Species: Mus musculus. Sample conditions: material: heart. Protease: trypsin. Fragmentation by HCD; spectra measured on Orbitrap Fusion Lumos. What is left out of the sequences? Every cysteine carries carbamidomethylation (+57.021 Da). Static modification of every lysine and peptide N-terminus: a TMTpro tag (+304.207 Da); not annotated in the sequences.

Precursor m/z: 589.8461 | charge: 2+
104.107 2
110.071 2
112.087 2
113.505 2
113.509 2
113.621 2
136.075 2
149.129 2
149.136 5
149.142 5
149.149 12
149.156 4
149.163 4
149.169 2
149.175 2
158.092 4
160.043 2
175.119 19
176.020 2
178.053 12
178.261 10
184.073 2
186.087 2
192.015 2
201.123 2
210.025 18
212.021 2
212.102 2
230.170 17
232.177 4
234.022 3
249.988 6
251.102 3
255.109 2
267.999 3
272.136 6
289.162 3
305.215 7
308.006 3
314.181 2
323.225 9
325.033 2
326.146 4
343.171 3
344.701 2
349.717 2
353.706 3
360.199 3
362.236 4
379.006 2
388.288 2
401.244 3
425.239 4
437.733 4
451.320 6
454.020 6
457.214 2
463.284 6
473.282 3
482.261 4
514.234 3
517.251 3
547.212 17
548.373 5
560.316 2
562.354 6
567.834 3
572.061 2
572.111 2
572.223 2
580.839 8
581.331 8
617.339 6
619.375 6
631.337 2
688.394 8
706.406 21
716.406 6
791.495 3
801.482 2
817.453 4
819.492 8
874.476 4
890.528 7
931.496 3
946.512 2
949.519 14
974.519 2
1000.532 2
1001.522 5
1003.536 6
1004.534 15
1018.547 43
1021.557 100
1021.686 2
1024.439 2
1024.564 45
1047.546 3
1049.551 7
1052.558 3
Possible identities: {"GTVGSIANR": 0.99}
PTMs: only the fixed ones
Theoretical neutral mass: 1177.6740 Da
Explained intensity: 24%
Bonds covered: 8 of 8
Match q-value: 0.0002
Protein: Microtubule-associated protein 1S (Map1s, Q8C052)
Position in protein: 479-487
Protein's organism: Mus musculus
Measured neutral mass: 1177.678 Da
Order taken from the database: none
Explained peaks: 112.087 = immonium R-NH3, 158.092 = y1-NH3, 175.119 = y1, 272.136 = y2-NH3, 289.162 = y2, 305.215 = whole tag, 343.171 = y3-NH3, 360.199 = y3, 362.236 = b1, 463.284 = b2, 473.282 = y4, 560.316 = y5, 562.354 = b3, 580.839 = precursor-H2O(2+), 581.331 = precursor-NH3(2+), 617.339 = y6, 619.375 = b4, 688.394 = b5-H2O, 706.406 = b5, 716.406 = y7, 791.495 = a6, 801.482 = b6-H2O, 817.453 = y8, 819.492 = b6, 890.528 = b7